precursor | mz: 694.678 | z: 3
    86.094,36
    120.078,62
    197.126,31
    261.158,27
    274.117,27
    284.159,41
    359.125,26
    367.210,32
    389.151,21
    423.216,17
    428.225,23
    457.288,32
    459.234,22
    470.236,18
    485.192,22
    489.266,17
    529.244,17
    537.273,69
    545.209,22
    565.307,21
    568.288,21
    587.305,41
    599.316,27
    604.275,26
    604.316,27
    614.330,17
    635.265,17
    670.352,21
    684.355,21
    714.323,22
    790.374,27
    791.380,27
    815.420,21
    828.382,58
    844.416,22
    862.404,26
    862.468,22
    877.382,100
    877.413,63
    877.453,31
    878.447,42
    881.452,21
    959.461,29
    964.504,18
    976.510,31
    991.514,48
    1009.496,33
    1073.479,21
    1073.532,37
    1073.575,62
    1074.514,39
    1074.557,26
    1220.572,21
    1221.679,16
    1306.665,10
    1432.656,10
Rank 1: IFTLGNSEFPVSWDNEVK - 90%
Formula: C96H140N22O30 | Bond coverage: 6 of 17 | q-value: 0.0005 | From protein: Actin-histidine N-methyltransferase (SETD3, Q86TU7) | Protein positions: 408-425
Peak identities: Imm-L/I (86.094), Imm-F (120.078), b(2)+ (261.158), int. PVS (284.159), b(4)-H2O+ (457.288), y(4)+ (489.266), y(9)++ (537.273), y(6)+ (790.374), y(6)+ M+1 (791.380), b(8)-H2O+ (844.416), y(7)+ (877.413), y(8)-NH3+ (959.461), b(9)+ (1009.496), y(9)+ (1073.532), y(10)+ (1220.572)

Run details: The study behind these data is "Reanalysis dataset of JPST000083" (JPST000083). The sample derives from Homo sapiens. Deep proteome profiling of a human induced pluripotent stem cell line by single-shot LC-MS/MS on a two-meter monolithic silica C18 capillary column without prefractionation. there are no experimental groups. Conditions of this sample: strain: 414C2 induced pluripotent stem cell line; material: cells. Digestion protease: trypsin. The data come from TripleTOF 5600.